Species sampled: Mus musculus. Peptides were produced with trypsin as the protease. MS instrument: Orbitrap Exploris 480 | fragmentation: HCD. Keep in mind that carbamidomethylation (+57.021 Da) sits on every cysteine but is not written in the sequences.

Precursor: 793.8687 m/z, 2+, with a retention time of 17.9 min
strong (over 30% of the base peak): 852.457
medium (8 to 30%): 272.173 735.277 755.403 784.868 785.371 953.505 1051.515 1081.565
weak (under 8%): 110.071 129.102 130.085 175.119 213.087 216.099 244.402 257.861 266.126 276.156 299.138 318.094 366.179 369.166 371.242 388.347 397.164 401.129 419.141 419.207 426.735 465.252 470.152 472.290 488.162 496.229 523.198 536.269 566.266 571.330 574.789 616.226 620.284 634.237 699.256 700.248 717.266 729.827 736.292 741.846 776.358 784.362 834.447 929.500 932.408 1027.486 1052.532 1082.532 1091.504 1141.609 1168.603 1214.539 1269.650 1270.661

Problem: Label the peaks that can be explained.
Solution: 175.119 is y1, 272.173 is y2, 371.242 is y3, 472.290 is y4, 755.403 is y7, 852.457 is y8, 426.735 is y8²⁺, 953.505 is y9, 1081.565 is y10, 1168.603 is y11, 1269.650 is y12, 318.094 is b3, 419.141 is b4, 634.237 is b6, 735.277 is b7, 834.447 is y8-H2O, 741.846 is y14-NH3²⁺, 401.129 is b4-H2O, 488.162 is b5-H2O, 616.226 is b6-H2O, 717.266 is b7-H2O, 784.868 is prec-H2O²⁺, 216.099 is int. SQ, 785.371 is prec-H2O²⁺ 13C, 1270.661 is y12 13C

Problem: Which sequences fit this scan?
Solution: SN[Deamidated]DTSQTPPGETVPR
Certainty: 0.95

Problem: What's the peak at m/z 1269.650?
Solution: m/z 1269.650 is y12: the last 12 residues (TSQTPPGETVPR), charge 1+.